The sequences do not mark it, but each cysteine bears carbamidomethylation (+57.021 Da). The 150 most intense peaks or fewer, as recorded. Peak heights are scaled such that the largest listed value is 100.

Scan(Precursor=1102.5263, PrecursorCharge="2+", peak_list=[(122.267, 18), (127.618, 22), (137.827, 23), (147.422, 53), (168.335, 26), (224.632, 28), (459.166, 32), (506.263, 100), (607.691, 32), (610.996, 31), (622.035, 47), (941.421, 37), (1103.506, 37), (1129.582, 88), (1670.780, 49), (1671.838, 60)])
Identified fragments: 506.263 = y4; 1129.582 = b9
Sequence: TVRPVFWQDYENYPFDK
Assignment confidence: 0.60
Precursor neutral mass: 2203.038 Da

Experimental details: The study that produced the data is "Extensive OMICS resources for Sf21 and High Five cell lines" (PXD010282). Organisms in this study: Spodoptera frugiperda and Trichoplusia ni. Sample conditions: strain: High Five; material: cells; extract: tryptic peptides, high pH reversed-phase prefractionated; method: MaxQuant Andromeda peak list, HCD FTMS. The protein sample was treated with trypsin for digestion. These are deconvoluted peaks, so an ion of higher charge, the precursor included, can appear at its 1+ m/z.